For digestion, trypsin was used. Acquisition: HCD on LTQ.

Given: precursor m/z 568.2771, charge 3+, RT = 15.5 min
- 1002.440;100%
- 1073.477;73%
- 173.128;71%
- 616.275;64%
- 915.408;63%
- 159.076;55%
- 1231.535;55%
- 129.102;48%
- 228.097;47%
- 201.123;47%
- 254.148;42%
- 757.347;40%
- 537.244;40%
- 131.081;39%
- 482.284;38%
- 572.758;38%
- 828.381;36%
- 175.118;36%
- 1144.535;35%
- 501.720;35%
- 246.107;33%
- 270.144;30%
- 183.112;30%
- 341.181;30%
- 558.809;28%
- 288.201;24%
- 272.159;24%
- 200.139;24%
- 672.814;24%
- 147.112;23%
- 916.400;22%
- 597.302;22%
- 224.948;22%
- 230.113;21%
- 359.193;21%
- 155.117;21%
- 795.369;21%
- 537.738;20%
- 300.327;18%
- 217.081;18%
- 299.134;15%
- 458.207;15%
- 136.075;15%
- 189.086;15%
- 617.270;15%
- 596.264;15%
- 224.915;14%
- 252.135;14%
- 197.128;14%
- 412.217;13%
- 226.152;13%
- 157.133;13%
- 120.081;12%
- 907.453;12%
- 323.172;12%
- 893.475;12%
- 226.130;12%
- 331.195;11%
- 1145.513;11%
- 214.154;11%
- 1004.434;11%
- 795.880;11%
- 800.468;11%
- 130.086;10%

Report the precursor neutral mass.
That works out to 1701.809 Da: (m/z − 1.00728) × 3.

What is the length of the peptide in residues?
A total of 16 residues.

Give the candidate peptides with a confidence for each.
LSSALSAASSAC(+57.02)DH(+57.02)IR
Match confidence: probable
Also possible: none found

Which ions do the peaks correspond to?
y1 = 175.118, y2 = 288.201, y3 = 482.284, y4 = 597.302, y5 = 757.347, y6 = 828.381, y7 = 915.408, y7^2+ = 458.207, y8 = 1002.440, y8^2+ = 501.720, y9 = 1073.477, y9^2+ = 537.244, y10 = 1144.535, y10^2+ = 572.758, y11 = 1231.535, y11^2+ = 616.275, y12^2+ = 672.814, y15^2+ = 795.369, b2 = 201.123, b4 = 359.193, b2-H2O = 183.112, b3-H2O = 270.144, b4-H2O = 341.181, a2 = 173.128, a4 = 331.195, SA-CO internal = 131.081, SA internal = 159.076, SSA-H2O internal = 228.097, SAA internal = 230.113, SSA internal = 246.107, SAL-H2O internal = 254.148, SAL internal = 272.159

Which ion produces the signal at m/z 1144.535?
It is y10 at m/z 1144.535: the last 10 residues (AASSACDHIR), charge 1+.

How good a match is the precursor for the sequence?
-0.6 ppm, based on a calculated m/z of 568.2774.